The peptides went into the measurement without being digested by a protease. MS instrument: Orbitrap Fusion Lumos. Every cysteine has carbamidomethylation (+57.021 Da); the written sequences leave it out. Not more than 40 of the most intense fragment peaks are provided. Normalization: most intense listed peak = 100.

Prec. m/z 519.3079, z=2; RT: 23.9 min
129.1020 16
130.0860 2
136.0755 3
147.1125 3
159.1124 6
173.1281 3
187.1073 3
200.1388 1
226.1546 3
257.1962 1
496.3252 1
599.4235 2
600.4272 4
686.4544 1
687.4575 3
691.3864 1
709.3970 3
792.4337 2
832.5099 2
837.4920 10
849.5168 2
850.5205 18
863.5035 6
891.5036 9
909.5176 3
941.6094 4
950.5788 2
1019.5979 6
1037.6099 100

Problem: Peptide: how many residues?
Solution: Residues: 9.

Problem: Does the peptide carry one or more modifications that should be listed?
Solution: No, nothing to report.

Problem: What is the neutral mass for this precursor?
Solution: 1036.601 Da, found by subtracting 1.00728 from the m/z and multiplying the difference by 2.

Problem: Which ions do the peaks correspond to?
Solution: 147.1125 is y1 +K, 709.3970 is y6, 837.4920 is y7 +K, 950.5788 is y8 +L, 792.4337 is b7, 891.5036 is b8 +V, 129.1020 is y1-H2O, 130.0860 is y1-NH3, 691.3864 is y6-H2O, 173.1281 is a2, 863.5035 is a8, 1037.6099 is p, 136.0755 is Imm-Y

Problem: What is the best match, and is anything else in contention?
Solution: SLKSRGYVK, probability 0.99